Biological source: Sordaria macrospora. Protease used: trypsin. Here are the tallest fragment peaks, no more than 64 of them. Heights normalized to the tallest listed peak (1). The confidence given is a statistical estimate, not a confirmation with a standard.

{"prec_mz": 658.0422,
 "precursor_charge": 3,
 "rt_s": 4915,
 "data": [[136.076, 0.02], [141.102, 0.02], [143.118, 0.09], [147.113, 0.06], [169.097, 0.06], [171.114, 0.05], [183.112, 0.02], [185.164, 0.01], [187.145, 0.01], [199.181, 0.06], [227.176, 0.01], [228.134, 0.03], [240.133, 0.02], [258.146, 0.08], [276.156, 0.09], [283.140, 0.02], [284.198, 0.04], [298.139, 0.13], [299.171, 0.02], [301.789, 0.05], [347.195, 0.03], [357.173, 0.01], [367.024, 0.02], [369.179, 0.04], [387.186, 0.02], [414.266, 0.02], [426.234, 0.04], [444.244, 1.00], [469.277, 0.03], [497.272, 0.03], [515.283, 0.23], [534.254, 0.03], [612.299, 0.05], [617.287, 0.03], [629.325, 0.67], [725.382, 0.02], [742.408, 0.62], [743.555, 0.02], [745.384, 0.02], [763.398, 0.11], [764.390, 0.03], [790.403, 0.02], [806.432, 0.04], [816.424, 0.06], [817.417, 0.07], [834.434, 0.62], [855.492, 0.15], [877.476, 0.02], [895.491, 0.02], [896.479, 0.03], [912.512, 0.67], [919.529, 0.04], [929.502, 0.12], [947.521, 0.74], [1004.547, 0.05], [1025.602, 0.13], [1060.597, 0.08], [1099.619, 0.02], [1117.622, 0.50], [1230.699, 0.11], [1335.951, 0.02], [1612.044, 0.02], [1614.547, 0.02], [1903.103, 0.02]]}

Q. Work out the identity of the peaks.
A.
- y1 +K, 147.113
- y2 +E, 276.156
- y3 +A, 347.195
- y4 +P, 444.244
- y5 +A, 515.283
- y5 2+, 258.146
- y6 +N, 629.325
- y7 +L, 742.408
- y8 +I, 855.492
- y9 +G, 912.512
- y10 +L, 1025.602
- b4, 414.266
- b7 +FSD, 763.398
- b8 +A, 834.434
- b9 +I, 947.521
- b10 +L, 1060.597
- b11 +G, 1117.622
- b12 +I, 1230.699
- y4-H2O, 426.234
- y5-H2O, 497.272
- y6-NH3, 612.299
- y7-NH3, 725.382
- y9-NH3, 895.491
- b2-NH3, 183.112
- b7-H2O, 745.384
- b8-H2O, 816.424
- b8-NH3, 817.417
- b9-H2O, 929.502
- b11-H2O, 1099.619
- a9, 919.529
- int. AP-CO, 141.102
- int. LG-CO, 143.118
- int. AP, 169.097
- int. LG, 171.114
- int. IL-CO, 199.181
- int. IL, 227.176
- int. LN, 228.134
- int. APA, 240.133
- int. NAP, 283.140
- int. ILG, 284.198
- int. PAE, 298.139
- int. LNA, 299.171
- int. APAE, 369.179
- int. SDAI, 387.186

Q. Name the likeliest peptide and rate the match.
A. KATIFSDAILGILNAPAEK
Est. probability: 99%

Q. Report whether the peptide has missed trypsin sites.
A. Yes; the enzyme missed 1, after K1.

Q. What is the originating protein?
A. Short chain dehydrogenase (SMACR_06717, A0A8S8ZLP9), residues 285 to 303.

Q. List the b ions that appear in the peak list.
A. b4, b7, b8, b9, b10, b11 and b12.